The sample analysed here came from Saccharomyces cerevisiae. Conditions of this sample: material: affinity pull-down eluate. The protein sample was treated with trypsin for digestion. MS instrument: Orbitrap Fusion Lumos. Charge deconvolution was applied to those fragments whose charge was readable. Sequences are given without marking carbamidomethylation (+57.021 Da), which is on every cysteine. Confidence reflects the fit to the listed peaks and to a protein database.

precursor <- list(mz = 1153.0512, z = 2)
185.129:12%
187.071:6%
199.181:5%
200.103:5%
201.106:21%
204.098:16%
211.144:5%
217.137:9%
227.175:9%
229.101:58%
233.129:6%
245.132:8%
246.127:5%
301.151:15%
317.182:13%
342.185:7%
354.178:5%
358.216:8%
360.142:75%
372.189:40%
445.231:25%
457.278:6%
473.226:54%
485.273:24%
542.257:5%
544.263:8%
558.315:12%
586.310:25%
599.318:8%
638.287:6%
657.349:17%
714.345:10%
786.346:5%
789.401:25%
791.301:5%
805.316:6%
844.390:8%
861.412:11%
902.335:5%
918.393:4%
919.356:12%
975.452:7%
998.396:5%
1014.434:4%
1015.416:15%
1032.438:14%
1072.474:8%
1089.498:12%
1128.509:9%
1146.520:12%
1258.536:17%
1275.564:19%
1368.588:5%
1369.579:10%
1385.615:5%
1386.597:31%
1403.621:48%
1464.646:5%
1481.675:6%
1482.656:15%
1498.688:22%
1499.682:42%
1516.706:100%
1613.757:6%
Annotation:
1516.71,b14
360.14,int. PMM
229.10,int. PM
473.23,int. LPMM
1403.62,b13
1499.68,b14-NH3
372.19,b4
1386.60,b13-NH3
789.40,y7
586.31,int. PMMIL
485.27,b5
1498.69,b14-H2O
201.11,int. PM-CO
1275.56,b12
1258.54,b12-NH3
657.35,int. PMMILA
204.10,y2
301.15,b3
317.18,y3
1146.52,b11
1089.50,b10
185.13,int. AI
861.41,b8
714.35,b7
227.18,int. IL
1128.51,b11-H2O
217.14,int. MI-CO
358.22,int. MIL
1072.47,b10-NH3
844.39,b8-NH3
245.13,int. MI
599.32,b6
975.45,b9
342.19,int. LPM
1613.76,b15
457.28,a5
187.07,y2-NH3
199.18,int. IL-CO
1385.62,b13-H2O
354.18,b4-H2O
211.14,int. LP
200.10,int. AQ
Ranked matches:
#1 TAQAINDFNNGEQLPMMILAN [0.99]
PTMs: none; Elemental formula: C98H157N27O33S2; Monoisotopic mass: 2304.0879 Da; Precursor error: -0.0 ppm; Bond coverage: 15 of 20; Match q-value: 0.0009; Protein match: Acetyl-CoA carboxylase (ACC1, Q00955); Position in protein: 1932-1952; Measured neutral mass: 2304.088 Da